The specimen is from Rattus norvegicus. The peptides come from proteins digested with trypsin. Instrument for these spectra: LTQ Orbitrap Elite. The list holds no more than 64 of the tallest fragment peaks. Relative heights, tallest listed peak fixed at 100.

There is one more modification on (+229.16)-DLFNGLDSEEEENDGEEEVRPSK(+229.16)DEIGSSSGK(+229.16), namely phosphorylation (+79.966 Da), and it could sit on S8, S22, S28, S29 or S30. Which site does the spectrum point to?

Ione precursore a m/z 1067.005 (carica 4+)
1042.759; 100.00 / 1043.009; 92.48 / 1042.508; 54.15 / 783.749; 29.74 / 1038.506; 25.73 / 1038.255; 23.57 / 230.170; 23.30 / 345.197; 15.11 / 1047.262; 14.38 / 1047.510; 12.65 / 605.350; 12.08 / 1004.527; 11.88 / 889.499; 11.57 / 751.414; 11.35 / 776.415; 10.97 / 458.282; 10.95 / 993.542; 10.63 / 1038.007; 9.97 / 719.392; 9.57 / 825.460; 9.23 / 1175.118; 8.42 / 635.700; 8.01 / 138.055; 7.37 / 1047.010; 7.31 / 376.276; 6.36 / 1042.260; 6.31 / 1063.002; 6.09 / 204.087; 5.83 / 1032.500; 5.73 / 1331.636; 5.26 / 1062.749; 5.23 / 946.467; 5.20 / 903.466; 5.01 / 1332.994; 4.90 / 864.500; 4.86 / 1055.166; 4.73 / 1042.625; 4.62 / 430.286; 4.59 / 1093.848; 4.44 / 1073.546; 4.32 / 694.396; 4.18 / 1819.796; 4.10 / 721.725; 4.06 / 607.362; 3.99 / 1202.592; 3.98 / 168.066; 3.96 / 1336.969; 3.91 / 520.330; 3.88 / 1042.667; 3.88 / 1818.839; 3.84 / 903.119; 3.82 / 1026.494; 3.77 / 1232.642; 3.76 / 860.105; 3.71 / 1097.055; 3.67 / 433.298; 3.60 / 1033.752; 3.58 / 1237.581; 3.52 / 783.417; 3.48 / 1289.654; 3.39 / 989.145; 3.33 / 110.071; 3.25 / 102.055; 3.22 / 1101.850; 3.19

Answer: S8 ((+229.16)-DLFNGLDS(+79.97)EEEENDGEEEVRPSK(+229.16)DEIGSSSGK(+229.16)). The modification must be on S8, not on S22, to fit y18 3+ at 783.749, y12 2+ at 825.460 and y18 2+ at 1175.118. The modification must be on S8, not on S28, to fit y6 at 751.414, y18 3+ at 783.749 and y8 at 993.542. ion(s): y6 at 751.414, y18 3+ at 783.749 and y8 at 993.542 | fits: S8 | does not fit: S29.

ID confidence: 0.99
Labelled peaks: {"102.055": "E immonium", "230.170": "whole tag", "345.197": "b1", "376.276": "y1", "430.286": "a2", "433.298": "y2", "458.282": "b2", "520.330": "y3", "605.350": "b3", "607.362": "y4", "635.700": "y14 3+", "694.396": "y5", "719.392": "b4", "721.725": "y16 3+", "751.414": "y6", "776.415": "b5", "783.749": "y18 3+", "825.460": "y12 2+", "860.105": "y20 3+", "864.500": "y7", "889.499": "b6", "903.119": "y21 3+", "989.145": "y23 3+", "993.542": "y8", "1004.527": "b7", "1042.508": "parent-H3PO4 4+", "1042.759": "parent-H3PO4 4+ 13C", "1043.009": "parent-H3PO4 4+ 13C2", "1062.749": "parent-NH3 4+", "1063.002": "parent-NH3 4+ 13C", "1073.546": "b8-H3PO4", "1175.118": "y18 2+", "1202.592": "b9-H3PO4", "1232.642": "y19 2+", "1289.654": "y20 2+", "1331.636": "b10-H3PO4"}